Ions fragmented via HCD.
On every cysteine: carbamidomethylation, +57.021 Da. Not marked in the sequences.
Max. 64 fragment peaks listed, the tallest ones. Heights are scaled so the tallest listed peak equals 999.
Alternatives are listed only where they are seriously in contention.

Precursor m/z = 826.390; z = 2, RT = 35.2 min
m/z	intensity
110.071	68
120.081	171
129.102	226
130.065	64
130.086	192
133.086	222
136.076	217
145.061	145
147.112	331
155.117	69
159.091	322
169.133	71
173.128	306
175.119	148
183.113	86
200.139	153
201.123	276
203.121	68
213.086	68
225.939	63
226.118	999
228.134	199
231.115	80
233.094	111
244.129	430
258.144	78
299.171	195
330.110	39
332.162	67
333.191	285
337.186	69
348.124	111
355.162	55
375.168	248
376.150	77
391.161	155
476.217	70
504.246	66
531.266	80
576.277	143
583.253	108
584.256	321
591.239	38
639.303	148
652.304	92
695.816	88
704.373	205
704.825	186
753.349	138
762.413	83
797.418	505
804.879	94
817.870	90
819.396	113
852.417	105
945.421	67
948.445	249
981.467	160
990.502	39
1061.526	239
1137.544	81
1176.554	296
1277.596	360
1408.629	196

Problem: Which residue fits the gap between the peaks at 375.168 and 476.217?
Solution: The gap is 101.049, which matches threonine (T), residue mass 101.048.

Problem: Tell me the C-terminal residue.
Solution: That is lysine (K).

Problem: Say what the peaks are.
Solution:
b2-H2O+ 226.12
b2+ 244.13
y10+ 1277.60
y1+ 147.11
Imm-W 159.09
y9+ 1176.55
y2+ 333.19
y7+ 948.45
b3+ 375.17
y8+ 1061.53
y1-H2O+ 129.10
y5+ 704.37
y11+ 1408.63
y1-NH3+ 130.09
y11++ 704.83
y10++ 639.30
b1+ 145.06
y4+ 576.28
y6+ 819.40
MT internal 233.09
MTD internal 348.12
parent-NH3++ 817.87
y11-H2O++ 695.82
y8++ 531.27
VM internal 231.12
b4+ 476.22
VM-CO internal 203.12
VMT internal 332.16
MTD-H2O internal 330.11
b5+ 591.24

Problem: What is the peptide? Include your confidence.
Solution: (carb)-TVMTDLEDKNEWK (confidence 0.90)

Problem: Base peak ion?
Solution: For m/z 226.118, the assignment is b2-H2O+: the first 2 residues (TV), charge 1+ after loss of water.

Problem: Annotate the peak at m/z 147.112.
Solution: Assignment for m/z 147.112: y1+, i.e. the last residue (K), charge 1+.

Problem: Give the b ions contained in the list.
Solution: b1, b2, b3, b4 and b5.

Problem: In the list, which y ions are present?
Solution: y1, y2, y4, y5, y6, y7, y8, y9, y10 and y11.